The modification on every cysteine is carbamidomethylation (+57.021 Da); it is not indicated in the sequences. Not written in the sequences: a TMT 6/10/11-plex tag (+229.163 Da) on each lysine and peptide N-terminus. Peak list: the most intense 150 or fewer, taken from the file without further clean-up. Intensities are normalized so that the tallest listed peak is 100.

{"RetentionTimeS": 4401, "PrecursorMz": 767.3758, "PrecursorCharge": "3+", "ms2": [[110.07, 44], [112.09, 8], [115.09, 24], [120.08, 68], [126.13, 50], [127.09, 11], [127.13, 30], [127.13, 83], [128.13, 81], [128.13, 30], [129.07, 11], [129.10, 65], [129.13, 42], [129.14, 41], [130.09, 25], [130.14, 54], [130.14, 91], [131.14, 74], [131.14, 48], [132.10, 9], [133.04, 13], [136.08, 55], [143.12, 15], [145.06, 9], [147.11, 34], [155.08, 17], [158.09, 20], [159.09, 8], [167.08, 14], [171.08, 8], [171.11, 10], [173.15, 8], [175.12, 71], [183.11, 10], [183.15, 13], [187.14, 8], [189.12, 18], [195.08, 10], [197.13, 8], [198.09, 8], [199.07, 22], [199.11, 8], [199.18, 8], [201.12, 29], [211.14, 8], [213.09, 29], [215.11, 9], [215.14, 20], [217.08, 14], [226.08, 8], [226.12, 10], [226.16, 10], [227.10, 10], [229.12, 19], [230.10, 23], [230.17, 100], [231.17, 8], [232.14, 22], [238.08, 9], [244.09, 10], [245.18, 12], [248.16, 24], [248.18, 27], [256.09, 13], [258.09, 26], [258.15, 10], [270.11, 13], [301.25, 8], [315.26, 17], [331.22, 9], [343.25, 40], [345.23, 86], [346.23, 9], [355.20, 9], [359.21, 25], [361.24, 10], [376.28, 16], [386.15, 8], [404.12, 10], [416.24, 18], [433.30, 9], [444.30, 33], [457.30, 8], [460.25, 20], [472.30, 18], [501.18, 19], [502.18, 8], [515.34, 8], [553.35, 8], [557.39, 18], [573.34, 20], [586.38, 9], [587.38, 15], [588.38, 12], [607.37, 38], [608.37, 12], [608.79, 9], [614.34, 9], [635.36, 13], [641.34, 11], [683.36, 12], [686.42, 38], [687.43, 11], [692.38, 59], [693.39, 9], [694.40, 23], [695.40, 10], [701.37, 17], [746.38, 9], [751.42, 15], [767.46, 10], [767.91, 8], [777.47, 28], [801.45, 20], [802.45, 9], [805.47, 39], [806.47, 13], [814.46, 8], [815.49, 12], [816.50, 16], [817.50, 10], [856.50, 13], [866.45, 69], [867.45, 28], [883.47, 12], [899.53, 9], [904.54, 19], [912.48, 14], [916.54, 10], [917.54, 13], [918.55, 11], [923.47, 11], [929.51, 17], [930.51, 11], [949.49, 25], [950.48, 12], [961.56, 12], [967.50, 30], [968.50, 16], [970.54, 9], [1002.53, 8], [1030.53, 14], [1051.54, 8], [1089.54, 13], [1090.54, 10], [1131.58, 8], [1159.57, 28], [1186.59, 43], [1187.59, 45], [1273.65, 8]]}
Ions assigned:
y1+ 175.12
y2+ 232.14
y3+ 345.23
y4+ 460.25
y5+ 573.34
y6+ 686.42
y7+ 801.45
y8+ 929.51
y9+ 1089.54
y10+ 1186.59
b1+ 343.25
b2+ 444.30
b3+ 607.37
b4+ 694.40
b5+ 751.42
b6+ 866.45
b7+ 967.50
y1-NH3+ 158.09
y2-NH3+ 215.11
y8-NH3+ 912.48
b7-H2O+ 949.49
a1+ 315.26
PCQ internal 386.15
CQD internal 404.12
PCQD internal 501.18
Imm-R-NH3 112.09
Imm-C(cam) 133.04
Imm-Y 136.08
intact tag 230.17
reporter ion 126.13
reporter ion 127.13
reporter ion 127.13
reporter ion 128.13
reporter ion 128.13
reporter ion 129.13
reporter ion 129.14
reporter ion 130.14
reporter ion 130.14
reporter ion 131.14
reporter ion 131.14
intact tag 13C 231.17
y3+ 13C 346.23
PCQD internal 13C 502.18
b3+ 13C 608.37
y6+ 13C 687.43
b4+ 13C 695.40
y7+ 13C 802.45
b6+ 13C 867.45
y8+ 13C 930.51
b7-H2O+ 13C 950.48
b7+ 13C 968.50
y9+ 13C 1090.54
y10+ 13C 1187.59
Likeliest peptide: ITYSGDTM(+15.99)PCQDLIDLGR (confidence 99%)
Theoretical neutral mass: 2299.1027 Da | Taxon: Drosophila melanogaster | Order not fixed by the main ion series: none

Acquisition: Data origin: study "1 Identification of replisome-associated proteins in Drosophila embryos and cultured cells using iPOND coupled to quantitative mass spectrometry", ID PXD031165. Sample origin: Drosophila melanogaster. Conditions of this sample: extract: iPOND streptavidin pull-down of EdU-labelled nascent chromatin; multiplexed conditions: EdU pulse and thymidine chase replicates. Digestion was done with trypsin. Peptides were fragmented with HCD.